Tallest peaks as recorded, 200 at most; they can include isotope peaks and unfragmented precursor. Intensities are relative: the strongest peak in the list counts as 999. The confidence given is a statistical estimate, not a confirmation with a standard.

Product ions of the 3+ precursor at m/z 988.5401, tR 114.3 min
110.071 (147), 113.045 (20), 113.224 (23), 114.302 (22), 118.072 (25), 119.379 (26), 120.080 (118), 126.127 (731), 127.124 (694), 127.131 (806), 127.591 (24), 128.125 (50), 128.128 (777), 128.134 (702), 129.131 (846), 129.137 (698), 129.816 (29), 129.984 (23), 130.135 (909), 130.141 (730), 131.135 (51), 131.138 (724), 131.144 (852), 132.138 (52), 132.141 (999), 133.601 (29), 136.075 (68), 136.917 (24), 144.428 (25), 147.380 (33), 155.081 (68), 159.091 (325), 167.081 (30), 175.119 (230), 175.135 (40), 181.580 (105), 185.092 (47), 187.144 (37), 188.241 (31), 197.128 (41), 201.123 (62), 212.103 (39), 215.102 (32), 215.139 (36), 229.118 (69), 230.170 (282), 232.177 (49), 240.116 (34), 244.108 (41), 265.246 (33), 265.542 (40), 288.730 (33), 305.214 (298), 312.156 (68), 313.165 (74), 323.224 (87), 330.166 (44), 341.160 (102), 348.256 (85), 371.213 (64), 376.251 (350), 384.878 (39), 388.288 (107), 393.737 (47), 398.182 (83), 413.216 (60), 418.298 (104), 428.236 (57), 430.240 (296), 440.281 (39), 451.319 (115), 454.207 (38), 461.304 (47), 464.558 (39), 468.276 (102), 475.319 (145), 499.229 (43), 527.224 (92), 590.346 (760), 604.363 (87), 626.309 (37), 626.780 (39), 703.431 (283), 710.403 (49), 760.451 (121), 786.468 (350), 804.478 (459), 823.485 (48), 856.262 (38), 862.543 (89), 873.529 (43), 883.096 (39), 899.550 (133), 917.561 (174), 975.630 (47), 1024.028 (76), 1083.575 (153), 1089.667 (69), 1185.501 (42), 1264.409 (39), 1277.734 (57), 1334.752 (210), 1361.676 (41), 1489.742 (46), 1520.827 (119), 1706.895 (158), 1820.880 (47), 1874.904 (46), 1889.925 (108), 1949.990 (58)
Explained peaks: y1+ +R (175.119) | y4+ +PSA (430.240) | y5+ +K(tmtpro) (862.543) | y6+ +L (975.630) | y7+ +N (1089.667) | y9+ +GM (1277.734) | y10+ +G (1334.752) | y11+ +W (1520.827) | y13+ +GE (1706.895) | y15+ +GW (1949.990) | y16++ +P (1024.028) | b1+ +(tmtpro)-A (376.251) | b2+ +V (475.319) | b3+ +D (590.346) | b4+ +L (703.431) | b5+ +T (804.478) | b6+ +L (917.561) | y4-NH3+ (413.216) | b5-H2O+ (786.468) | b6-H2O+ (899.550) | a1+ (348.256) | internal-PG (155.081) | internal-PS-H2O (167.081) | internal-PS (185.092) | internal-LT-CO (187.144) | internal-LT-H2O (197.128) | internal-DL-CO (201.123) | internal-VD (215.102) | internal-LT (215.139) | internal-DL (229.118) | internal-GW (244.108) | internal-DLT-H2O (312.156) | internal-DLT (330.166) | internal-PGW (341.160) | internal-PGWG (398.182) | internal-PGWGE (527.224) | immonium W (159.091) | cleaved tag (305.214) | reporter (126.127) | reporter (127.124) | reporter (127.131) | reporter (128.125) | reporter (128.128) | reporter (128.134) | reporter (129.131) | reporter (129.137) | reporter (130.135) | reporter (130.141) | reporter (131.135) | reporter (131.138) | reporter (131.144) | reporter (132.138) | reporter (132.141)
Hits:
* (tmtpro)-AVDLTLPGWGEWGGMNLK(tmtpro)PSAR (almost certain, 99%)
PTMs: a TMTpro tag on the N-terminus and a TMTpro tag on K18; Molecular formula: C122[13C]14H213N31[15N]4O36S; Share of listed intensity explained: 82%; Backbone bonds with an ion: 16 of 21; Protein: U3 small nucleolar RNA-associated protein 14 homolog A (Utp14a, Q640M1); Position in protein: 620-641; Taxon: Mus musculus; Observed mass: 2962.598 Da

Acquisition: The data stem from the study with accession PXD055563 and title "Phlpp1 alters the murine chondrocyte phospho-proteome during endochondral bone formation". The sample was sourced from Mus musculus. Sample conditions: material: chondrocytes; extract: total protein (unenriched); fraction: 07. Protease used: trypsin. Recorded on Orbitrap Fusion Lumos.